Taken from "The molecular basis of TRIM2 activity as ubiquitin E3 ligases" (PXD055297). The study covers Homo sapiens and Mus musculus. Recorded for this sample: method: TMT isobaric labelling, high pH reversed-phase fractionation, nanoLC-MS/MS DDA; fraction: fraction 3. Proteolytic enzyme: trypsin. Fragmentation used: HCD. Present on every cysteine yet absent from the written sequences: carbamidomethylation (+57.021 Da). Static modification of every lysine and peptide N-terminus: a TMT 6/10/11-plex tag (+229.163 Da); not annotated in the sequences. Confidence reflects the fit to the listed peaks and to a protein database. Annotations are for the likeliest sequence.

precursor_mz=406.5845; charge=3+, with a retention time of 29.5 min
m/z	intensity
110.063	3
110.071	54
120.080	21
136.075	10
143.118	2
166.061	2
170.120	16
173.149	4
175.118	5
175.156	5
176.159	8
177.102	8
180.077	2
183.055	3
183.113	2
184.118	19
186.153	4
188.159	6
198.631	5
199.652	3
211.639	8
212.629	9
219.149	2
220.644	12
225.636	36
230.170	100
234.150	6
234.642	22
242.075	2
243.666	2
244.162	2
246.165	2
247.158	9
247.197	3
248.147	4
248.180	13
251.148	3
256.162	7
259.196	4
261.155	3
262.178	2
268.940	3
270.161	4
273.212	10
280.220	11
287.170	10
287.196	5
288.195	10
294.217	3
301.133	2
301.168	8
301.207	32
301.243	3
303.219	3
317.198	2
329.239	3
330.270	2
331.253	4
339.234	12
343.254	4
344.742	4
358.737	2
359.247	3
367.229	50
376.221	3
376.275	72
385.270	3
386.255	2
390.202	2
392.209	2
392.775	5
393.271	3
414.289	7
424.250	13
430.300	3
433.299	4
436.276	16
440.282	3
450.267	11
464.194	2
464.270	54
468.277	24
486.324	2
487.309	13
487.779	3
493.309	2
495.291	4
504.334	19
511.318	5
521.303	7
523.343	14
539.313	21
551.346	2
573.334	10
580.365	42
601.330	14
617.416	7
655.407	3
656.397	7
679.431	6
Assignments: 376.28 is y1; 523.34 is y2; 262.18 is y2++; 580.37 is y3; 679.43 is y4; 367.23 is b1; 184.12 is b1++; 468.28 is b2; 234.64 is b2++; 539.31 is b3; 270.16 is b3++; 359.25 is y1-NH3; 450.27 is b2-H2O; 225.64 is b2-H2O++; 521.30 is b3-H2O; 261.16 is b3-H2O++; 339.23 is a1; 440.28 is a2; 511.32 is a3; 110.07 is immonium H; 120.08 is immonium F; 230.17 is cleaved tag
Candidate: HTAVGFK
Probability: 0.95
Mods: only the fixed ones | Precursor error: -1.4 ppm | Bonds covered: 6 of 6 | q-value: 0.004